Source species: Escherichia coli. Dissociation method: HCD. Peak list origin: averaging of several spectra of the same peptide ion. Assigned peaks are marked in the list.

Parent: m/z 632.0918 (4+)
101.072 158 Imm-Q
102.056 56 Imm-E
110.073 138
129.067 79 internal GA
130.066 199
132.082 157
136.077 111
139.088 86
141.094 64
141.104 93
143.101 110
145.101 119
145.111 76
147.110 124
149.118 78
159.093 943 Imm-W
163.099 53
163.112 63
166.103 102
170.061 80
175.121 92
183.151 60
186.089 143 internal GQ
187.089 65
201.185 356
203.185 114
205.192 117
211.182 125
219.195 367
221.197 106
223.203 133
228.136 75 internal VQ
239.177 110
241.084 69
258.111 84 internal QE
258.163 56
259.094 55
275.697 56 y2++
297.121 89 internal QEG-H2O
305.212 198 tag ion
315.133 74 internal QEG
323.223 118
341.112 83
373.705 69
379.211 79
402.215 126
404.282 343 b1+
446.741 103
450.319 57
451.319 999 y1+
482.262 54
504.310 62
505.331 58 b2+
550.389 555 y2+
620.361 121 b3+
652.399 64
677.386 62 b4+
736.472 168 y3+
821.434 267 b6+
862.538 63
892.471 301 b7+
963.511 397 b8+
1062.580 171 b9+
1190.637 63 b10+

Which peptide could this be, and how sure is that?
* (+304.21)-VTDGSGAAVQEGQGDLWVK(+304.21), confident